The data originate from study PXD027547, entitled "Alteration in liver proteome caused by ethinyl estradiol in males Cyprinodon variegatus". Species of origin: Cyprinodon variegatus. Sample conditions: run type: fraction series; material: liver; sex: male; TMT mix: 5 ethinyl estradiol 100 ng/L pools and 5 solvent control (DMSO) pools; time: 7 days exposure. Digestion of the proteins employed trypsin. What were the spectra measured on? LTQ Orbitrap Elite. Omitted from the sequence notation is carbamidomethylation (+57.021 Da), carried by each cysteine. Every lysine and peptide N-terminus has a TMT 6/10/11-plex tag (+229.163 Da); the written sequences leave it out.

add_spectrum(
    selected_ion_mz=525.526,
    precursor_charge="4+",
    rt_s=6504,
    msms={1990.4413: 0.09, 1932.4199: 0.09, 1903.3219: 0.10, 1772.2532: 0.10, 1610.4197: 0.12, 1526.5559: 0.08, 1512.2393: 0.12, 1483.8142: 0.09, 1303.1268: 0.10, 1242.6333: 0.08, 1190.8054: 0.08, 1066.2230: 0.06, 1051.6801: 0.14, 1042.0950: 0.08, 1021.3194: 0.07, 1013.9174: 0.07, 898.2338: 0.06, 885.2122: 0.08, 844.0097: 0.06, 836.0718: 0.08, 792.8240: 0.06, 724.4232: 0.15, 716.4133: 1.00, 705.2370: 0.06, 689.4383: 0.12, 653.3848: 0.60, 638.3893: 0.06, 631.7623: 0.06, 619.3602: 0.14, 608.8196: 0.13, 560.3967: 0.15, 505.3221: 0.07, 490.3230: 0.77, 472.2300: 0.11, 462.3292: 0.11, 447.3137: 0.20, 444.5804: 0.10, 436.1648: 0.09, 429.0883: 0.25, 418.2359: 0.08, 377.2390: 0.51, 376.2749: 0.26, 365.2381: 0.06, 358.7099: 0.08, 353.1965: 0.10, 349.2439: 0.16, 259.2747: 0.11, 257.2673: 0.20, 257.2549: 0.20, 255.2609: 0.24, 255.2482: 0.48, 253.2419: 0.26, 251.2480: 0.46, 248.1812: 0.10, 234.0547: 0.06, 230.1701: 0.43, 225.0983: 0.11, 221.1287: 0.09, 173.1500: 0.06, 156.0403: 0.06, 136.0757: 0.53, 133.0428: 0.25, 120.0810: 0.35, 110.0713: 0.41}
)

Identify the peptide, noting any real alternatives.
FLYACGFASHPNEK 0.99

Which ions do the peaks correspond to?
{"imm(H)": 110.07, "imm(F)": 120.08, "imm(C(cam))": 133.04, "imm(Y)": 136.08, "int(SH)": 225.10, "tag ion": 230.17, "a1": 349.24, "y4 2+": 358.71, "y1": 376.27, "b1": 377.24, "y5-H2O 2+": 418.24, "int(ACGF)": 436.16, "a2": 462.33, "b2": 490.32, "y2": 505.32, "y3": 619.36, "b3": 653.38, "y4": 716.41, "b4": 724.42}